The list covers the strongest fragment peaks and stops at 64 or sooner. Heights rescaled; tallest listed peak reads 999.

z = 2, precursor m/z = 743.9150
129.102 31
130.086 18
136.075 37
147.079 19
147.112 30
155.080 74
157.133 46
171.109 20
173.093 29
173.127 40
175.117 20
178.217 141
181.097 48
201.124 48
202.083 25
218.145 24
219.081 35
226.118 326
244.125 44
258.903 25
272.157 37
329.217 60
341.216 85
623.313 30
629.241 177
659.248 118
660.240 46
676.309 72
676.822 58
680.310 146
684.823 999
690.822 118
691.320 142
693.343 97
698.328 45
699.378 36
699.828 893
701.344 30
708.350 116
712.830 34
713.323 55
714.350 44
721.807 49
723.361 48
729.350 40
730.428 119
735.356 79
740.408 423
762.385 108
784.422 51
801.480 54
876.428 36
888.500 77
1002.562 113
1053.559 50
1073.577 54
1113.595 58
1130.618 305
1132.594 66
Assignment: ATAIGANSAAAQSILK
Match confidence: 0.99
Chemical formula: C63H111N19O22
Precursor error: +0.2 ppm
Matched intensity: 22%
Cleavages seen: 9 of 15
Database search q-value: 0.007
Precursor neutral mass: 1485.815 Da
Order taken from the database: A1-T2, A10-L15
Fragment ions:
mz,ion
147.112,y1
730.428,y7
801.480,y8
888.500,y9
1002.562,y10
1073.577,y11
1130.618,y12
173.093,b2
244.125,b3
129.102,y1-18
130.086,y1-17
1113.595,y12-17
699.378,y15-18^2
155.080,b2-18
226.118,b3-18

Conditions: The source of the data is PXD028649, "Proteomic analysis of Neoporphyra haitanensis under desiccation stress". Biological source: Pyropia haitanensis. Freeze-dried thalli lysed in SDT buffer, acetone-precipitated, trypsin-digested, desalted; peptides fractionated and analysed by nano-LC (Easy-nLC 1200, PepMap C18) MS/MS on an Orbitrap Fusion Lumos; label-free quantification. Conditions of this sample: material: thalli; treatment: desiccation to 5% relative water content. The enzyme used for digestion was trypsin. For these measurements the instrument was Orbitrap Fusion Lumos and fragmentation was done by HCD.